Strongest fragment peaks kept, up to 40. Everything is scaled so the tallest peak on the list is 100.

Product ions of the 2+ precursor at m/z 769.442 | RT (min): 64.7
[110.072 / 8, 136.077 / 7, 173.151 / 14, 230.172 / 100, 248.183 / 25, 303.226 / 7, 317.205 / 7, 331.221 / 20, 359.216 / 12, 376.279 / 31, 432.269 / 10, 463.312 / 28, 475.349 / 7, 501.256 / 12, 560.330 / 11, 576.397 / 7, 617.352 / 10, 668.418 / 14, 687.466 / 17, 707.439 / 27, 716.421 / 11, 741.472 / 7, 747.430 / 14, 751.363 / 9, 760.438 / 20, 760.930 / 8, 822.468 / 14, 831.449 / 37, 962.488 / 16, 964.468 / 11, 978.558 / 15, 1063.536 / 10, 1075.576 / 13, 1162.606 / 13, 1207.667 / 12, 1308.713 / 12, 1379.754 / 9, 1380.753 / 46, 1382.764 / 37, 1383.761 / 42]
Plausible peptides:
  (+229.16)-TTQGVDMISK(+229.16) - 99%
Chemical formula: C60[13C]8H118N14[15N]2O21S
Calculated monoisotopic mass: 1536.8587 Da
Backbone bonds with an ion: 9 of 9
Protein: Cytoplasmic dynein 1 heavy chain 1 (DYNC1H1, Q14204)
Organism: Homo sapiens
Specificity: one end was not made by the enzyme
Order taken from the database: none
Annotated peaks:
376.279 → y1
463.312 → y2
576.397 → y3
707.439 → y4
822.468 → y5
978.558 → y7
1207.667 → y9
331.221 → b1
432.269 → b2
560.330 → b3
617.352 → b4
716.421 → b5
831.449 → b6
962.488 → b7
1075.576 → b8
1162.606 → b9
303.226 → a1
760.438 → precursor-18^2
760.930 → precursor-17^2
230.172 → tag ion

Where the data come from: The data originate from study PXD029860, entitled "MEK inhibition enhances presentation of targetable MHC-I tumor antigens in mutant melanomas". Biological source: Homo sapiens. Recorded for this sample: strain: SK-MEL-28; material: melanoma cells. The peptides result from digestion with trypsin. Measured on Orbitrap Exploris 480 (HCD).